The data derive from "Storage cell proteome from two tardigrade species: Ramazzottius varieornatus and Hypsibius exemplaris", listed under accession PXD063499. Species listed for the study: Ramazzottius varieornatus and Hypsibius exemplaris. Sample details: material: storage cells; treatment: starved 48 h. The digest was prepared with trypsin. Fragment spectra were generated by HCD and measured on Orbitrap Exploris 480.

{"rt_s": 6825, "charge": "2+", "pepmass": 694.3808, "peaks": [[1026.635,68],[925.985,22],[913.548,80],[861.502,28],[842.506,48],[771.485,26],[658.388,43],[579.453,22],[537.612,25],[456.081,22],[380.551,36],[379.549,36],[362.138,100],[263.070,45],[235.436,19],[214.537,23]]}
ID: M(ox)DVLAALGAEIIR
Confidence: 90%
Other contenders: none found
PTMs: oxidation on M1
Formula: C60H106N16O19S
Mass error: -5.1 ppm
Intensity explained: 60%
Cleavages seen: 5 of 12
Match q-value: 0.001
Organism: Ramazzottius varieornatus
Order taken from the database: M1-D2, A6-L7, G8-R13
Assigned peaks: 263.070 b2, 362.138 b3, 658.388 y6, 842.506 y8, 913.548 y9, 1026.635 y10